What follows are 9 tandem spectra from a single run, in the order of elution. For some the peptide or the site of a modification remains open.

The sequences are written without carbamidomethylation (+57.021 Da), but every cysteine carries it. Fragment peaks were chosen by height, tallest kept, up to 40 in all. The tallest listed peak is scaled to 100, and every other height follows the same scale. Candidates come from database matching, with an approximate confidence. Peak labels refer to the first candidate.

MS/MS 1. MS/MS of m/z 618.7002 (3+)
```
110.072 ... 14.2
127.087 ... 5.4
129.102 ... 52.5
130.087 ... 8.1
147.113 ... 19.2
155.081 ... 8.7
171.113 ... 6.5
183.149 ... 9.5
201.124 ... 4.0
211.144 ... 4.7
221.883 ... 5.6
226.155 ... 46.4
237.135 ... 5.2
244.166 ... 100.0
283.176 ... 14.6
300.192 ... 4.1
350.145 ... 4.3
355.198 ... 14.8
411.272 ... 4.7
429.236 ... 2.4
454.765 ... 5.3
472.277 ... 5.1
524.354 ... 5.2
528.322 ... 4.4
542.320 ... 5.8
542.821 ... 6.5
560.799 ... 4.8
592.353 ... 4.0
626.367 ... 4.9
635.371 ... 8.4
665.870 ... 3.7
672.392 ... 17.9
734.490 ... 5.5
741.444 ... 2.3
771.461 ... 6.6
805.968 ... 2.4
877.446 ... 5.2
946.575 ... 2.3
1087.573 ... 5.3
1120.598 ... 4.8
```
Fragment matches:
147.113  y_1 +K
244.166  y_2 +P
472.277  y_4 +VE
672.392  y_6 +SI
771.461  y_7 +V
454.765  y_8(2+) +H
1120.598  y_10 +PD
560.799  y_10(2+)
665.870  y_12(2+) +PL
171.113  b_2 +IG
524.354  b_5 +PKK
734.490  b_7 +PL
946.575  b_9 +PD
542.320  b_10(2+) +H
635.371  b_12(2+) +VS
741.444  b_14(2+) +IV
805.968  b_15(2+) +E
129.102  y_1-H2O
130.087  y_1-NH3
226.155  y_2-H2O
355.198  y_3-H2O
626.367  b_12-H2O(2+)
127.087  int(GP-CO)
155.081  int(GP)
183.149  int(PL-CO)
201.124  int(SI)
211.144  int(PL)
237.135  int(HV)
283.176  int(GPK)
300.192  int(VSI)
350.145  int(PDH)
411.272  int(GPKK)
429.236  int(SIVE)
110.072  imm. H
542.821  b_10(2+) 13C
First choice: IGPKKPLPDHVSIVEPK, 99%
Molecular formula: C86H144N22O23
Share of listed intensity explained: 95%
Protein match: Small ribosomal subunit protein uS3 (RPS3, P23396)
Location: 198-214
Species: Homo sapiens
Observed mass: 1853.079 Da

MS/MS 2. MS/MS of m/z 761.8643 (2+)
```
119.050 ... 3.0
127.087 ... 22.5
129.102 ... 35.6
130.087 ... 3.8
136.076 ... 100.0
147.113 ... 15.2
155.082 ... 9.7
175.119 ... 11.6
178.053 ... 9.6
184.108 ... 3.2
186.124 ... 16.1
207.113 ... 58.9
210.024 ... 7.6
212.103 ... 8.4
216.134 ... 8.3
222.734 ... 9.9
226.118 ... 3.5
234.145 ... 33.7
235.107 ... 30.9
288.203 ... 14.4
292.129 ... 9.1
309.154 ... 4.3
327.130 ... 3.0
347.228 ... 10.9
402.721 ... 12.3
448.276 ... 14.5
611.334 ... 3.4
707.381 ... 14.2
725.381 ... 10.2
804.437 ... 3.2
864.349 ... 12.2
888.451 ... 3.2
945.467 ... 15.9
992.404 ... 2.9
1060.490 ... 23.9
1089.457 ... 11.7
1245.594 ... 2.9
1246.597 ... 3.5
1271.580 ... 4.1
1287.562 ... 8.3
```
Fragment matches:
147.113  y_1 +K
234.145  y_2 +S
347.228  y_3 +L
448.276  y_4 +T
611.334  y_5 +Y
725.381  y_6 +N
888.451  y_7 +Y
945.467  y_8 +G
1060.490  y_9 +D
1245.594  y_11 +GK
129.102  y_1-H2O
130.087  y_1-NH3
216.134  y_2-H2O
707.381  y_6-H2O
1271.580  b_11-H2O
186.124  int(GK)
136.076  imm. Y
1246.597  y_11 13C
First choice: (+43.01)-YAGKDGYNYTLSK, 98%
Molecular formula: C68H99N17O23
Share of listed intensity explained: 55%
Protein match: Protein S100-A11 (S100A11, P31949)
Location: 24-36
Species: Homo sapiens
Observed mass: 1521.714 Da

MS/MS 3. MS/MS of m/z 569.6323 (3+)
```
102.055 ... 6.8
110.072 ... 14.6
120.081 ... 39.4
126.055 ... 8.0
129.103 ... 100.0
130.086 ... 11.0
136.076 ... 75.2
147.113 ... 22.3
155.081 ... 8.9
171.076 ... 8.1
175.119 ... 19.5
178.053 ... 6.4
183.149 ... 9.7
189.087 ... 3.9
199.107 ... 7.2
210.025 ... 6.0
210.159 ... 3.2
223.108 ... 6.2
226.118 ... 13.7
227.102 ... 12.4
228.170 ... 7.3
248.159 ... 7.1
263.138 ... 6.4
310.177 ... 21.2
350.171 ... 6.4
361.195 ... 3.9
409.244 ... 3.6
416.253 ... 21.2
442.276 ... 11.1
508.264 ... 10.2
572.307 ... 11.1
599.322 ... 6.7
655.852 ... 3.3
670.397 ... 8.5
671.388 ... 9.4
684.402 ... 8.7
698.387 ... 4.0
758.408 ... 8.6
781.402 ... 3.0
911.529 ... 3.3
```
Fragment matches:
147.113  y_1 +K
310.177  y_2 +Y
409.244  y_3 +V
572.307  y_4 +Y
758.408  y_6 +SV
129.103  y_1-H2O
130.086  y_1-NH3
350.171  int(YSV)
102.055  imm. E
136.076  imm. Y
First choice: (+42.01)-RSRKESYSVYVYK, 99%
Molecular formula: C77H119N21O23
Share of listed intensity explained: 49%
Observed mass: 1705.875 Da

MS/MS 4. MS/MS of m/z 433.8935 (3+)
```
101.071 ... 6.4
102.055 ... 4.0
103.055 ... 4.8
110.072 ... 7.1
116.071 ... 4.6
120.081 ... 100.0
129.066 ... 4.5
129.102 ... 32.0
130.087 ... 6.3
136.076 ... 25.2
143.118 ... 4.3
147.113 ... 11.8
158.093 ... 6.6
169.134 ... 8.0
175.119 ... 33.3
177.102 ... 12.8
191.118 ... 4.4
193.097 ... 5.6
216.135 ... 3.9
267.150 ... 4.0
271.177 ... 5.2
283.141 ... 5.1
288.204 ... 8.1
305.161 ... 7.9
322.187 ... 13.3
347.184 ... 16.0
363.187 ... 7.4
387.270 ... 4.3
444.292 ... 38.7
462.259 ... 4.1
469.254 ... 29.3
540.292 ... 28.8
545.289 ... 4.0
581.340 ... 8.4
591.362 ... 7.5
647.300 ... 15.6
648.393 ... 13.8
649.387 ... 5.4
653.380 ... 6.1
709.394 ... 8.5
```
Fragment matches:
175.119  y_1 +R
322.187  y_2 +F
469.254  y_3 +F
540.292  y_4 +A
653.380  y_5 +L
216.135  b_2 +KS
647.300  b_6
158.093  y_1-NH3
305.161  y_2-NH3
101.071  imm. Q
120.081  imm. F
First choice: KSTQSDLAFFR, 99%
Molecular formula: C58H90N16O18
Share of listed intensity explained: 48%
Protein match: 52 kDa repressor of the inhibitor of the protein kinase (THAP12, O43422)
Location: 13-23
Species: Homo sapiens
Observed mass: 1298.659 Da

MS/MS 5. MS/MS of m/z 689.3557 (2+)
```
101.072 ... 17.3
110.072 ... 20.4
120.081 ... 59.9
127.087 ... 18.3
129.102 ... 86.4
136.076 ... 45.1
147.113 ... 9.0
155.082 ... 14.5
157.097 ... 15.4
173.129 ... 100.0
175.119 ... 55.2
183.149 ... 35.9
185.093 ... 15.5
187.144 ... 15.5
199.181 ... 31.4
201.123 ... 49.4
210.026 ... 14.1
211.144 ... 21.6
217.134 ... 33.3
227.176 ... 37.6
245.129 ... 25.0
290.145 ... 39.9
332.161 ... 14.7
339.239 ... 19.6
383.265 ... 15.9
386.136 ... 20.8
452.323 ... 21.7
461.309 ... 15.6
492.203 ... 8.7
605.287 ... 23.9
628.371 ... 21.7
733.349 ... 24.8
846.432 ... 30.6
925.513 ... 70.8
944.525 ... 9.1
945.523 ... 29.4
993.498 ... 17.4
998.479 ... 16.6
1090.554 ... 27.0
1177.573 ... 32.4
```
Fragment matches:
175.119  y_1 +R
290.145  y_2 +D
492.203  y_4 +SD
605.287  y_5 +L
733.349  y_6 +Q
846.432  y_7 +L
993.498  y_8 +F
1090.554  y_9 +P
1177.573  y_10 +S
201.123  b_2 +TV
173.129  a_2
332.161  int(SPF)
101.072  imm. Q
120.081  imm. F
First choice: TVSPFLQLSDDR, 99%
Molecular formula: C60H96N16O21
Share of listed intensity explained: 42%
Protein match: B box and SPRY domain-containing protein (BSPRY, Q5W0U4)
Location: 238-249
Species: Homo sapiens
Observed mass: 1376.697 Da

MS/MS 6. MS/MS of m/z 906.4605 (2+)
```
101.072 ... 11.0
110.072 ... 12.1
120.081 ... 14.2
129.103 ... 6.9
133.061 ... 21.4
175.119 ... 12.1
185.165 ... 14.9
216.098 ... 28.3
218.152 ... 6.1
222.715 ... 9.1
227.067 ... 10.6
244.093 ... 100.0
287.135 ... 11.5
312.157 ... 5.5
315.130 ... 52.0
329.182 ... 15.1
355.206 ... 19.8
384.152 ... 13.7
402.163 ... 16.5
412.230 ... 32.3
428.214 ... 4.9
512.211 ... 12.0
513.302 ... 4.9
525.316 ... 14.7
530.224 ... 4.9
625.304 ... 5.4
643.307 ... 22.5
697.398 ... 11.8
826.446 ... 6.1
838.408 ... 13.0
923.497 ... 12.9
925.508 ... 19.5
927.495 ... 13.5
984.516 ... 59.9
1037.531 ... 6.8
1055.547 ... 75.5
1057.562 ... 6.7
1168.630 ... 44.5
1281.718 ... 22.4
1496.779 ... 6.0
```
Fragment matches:
218.152  y_2 +AK
355.206  y_3 +H
412.230  y_4 +G
525.316  y_5 +L
697.398  y_7 +AT
826.446  y_8 +E
927.495  y_9 +T
984.516  y_10 +G
1055.547  y_11 +A
1168.630  y_12 +L
1281.718  y_13 +L
244.093  b_2 +DQ
315.130  b_3 +A
402.163  b_4 +S
530.224  b_5 +Q
643.307  b_6 +L
129.103  y_1-H2O
1037.531  y_11-H2O
227.067  b_2-NH3
384.152  b_4-H2O
512.211  b_5-H2O
625.304  b_6-H2O
216.098  a_2
287.135  a_3
329.182  int(SQL)
101.072  imm. Q
110.072  imm. H
First choice: DQASQLLAGTEATLGHAK isolated at M+1, 90%
Molecular formula: C76H127N23O28
Share of listed intensity explained: 81%
Protein match: Laminin subunit alpha-5 (LAMA5, O15230)
Location: 2259-2276
Species: Homo sapiens
Observed mass: 1810.906 Da (M+1 peak)

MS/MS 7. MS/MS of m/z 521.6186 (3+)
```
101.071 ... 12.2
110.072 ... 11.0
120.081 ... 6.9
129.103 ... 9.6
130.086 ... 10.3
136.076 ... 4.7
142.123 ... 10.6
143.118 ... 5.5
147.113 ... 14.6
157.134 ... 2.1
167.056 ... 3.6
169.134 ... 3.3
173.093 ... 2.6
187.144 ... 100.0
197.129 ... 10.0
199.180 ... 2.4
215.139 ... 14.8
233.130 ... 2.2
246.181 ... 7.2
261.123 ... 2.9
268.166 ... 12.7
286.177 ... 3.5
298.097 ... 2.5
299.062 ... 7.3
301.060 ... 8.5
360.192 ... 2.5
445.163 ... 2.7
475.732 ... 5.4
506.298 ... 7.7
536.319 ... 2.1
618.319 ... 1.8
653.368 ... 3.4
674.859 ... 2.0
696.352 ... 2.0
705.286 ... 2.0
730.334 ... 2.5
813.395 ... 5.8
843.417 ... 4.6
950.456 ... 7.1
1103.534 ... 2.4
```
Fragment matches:
147.113  y_1 +K
246.181  y_2 +V
506.298  y_4 +PY
653.368  y_5 +F
813.395  y_6 +C
950.456  y_7 +H
475.732  y_7(2+)
618.319  y_10(2+) +TAI
674.859  y_11(2+) +L
215.139  b_2 +TI
129.103  y_1-H2O
130.086  y_1-NH3
197.129  b_2-H2O
187.144  a_2
173.093  int(TA)
233.130  int(PY-CO)
261.123  int(PY)
268.166  int(LTA-H2O)
286.177  int(LTA)
298.097  int(HC)
360.192  int(PYV)
445.163  int(HCF)
110.072  imm. H
120.081  imm. F
136.076  imm. Y
First choice: TILTAIHCFPYVK, 99%
Molecular formula: C74H115N17O18S
Share of listed intensity explained: 78%
Protein match: Dedicator of cytokinesis protein 9 (DOCK9, Q9BZ29)
Location: 1920-1932
Species: Homo sapiens
Observed mass: 1561.834 Da

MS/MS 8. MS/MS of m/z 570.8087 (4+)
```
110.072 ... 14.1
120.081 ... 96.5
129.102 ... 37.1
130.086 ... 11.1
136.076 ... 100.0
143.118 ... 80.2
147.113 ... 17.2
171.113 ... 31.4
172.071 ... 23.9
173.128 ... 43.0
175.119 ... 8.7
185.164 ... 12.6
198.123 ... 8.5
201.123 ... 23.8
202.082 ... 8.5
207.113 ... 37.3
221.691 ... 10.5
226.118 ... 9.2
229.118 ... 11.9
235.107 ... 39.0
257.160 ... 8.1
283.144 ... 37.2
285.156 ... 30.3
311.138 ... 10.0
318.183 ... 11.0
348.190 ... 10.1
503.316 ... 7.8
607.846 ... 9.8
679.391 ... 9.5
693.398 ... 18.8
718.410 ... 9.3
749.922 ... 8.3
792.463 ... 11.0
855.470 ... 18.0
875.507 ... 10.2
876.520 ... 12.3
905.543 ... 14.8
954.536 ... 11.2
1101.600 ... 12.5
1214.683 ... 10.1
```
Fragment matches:
147.113  y_1 +K
718.410  y_6
855.470  y_7 +H
954.536  y_8 +V
1101.600  y_9 +F
1214.683  y_10 +I
607.846  y_10(2+)
749.922  y_13(2+) +NGI
171.113  b_2 +AV
318.183  b_3 +F
129.102  y_1-H2O
130.086  y_1-NH3
143.118  a_2
172.071  int(NG)
201.123  int(DL-CO)
202.082  int(NS)
229.118  int(DL)
283.144  int(FY-CO)
285.156  int(NGI)
311.138  int(FY)
110.072  imm. H
120.081  imm. F
136.076  imm. Y
First choice: AVFYNSVNGIIFVHDLTNKK isolated at M+1, 50% / AVFYN(+0.98)SVNGIIFVHDLTNKK, 25% / AVFYNSVN(+0.98)GIIFVHDLTNKK, 10%
Protein match: Rab-like protein 3 (RABL3, Q5HYI8)
Location: 82-101
Species: Homo sapiens
Observed mass: 2279.206 Da (M+1 peak)

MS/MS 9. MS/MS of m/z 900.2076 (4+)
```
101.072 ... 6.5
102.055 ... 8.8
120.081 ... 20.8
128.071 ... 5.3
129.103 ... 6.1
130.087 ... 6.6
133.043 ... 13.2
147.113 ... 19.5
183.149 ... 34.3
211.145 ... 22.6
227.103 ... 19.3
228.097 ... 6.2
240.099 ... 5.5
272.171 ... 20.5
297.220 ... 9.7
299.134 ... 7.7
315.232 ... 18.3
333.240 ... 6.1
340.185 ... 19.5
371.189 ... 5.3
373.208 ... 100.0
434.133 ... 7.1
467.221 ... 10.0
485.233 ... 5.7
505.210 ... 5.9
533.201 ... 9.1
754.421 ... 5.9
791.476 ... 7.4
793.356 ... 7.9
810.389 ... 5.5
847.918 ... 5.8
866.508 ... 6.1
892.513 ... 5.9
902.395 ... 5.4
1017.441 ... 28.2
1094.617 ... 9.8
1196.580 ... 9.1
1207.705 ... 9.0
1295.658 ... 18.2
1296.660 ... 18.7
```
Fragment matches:
147.113  y_1 +K
373.208  y_3 +PE
902.395  y_8
1017.441  y_9 +D
1295.658  y_23(2+)
434.133  b_4
533.201  b_5 +V
793.356  b_7 +FL
129.103  y_1-H2O
130.087  y_1-NH3
133.043  a_1
505.210  a_5
183.149  int(PL-CO)
211.145  int(PL)
227.103  int(EP)
340.185  int(EPL)
371.189  int(LEQ)
101.072  imm. Q
102.055  imm. E
120.081  imm. F
First choice: CSEGVFLLTTTPRPVIVEPLEQLDDEDGLPEK isolated at M+1, 90%
Molecular formula: C158H254N38O55S
Share of listed intensity explained: 67%
Protein match: Splicing factor, proline- and glutamine-rich (SFPQ, P23246)
Location: 431-462
Species: Homo sapiens
Observed mass: 3596.801 Da (M+1 peak)

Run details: In terms of species, the sample is from Homo sapiens. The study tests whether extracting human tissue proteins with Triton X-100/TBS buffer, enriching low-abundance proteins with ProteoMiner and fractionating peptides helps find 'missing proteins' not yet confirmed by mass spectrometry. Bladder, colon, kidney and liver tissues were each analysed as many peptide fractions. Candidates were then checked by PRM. Cleaved with trypsin. Precursor fragmentation: HCD.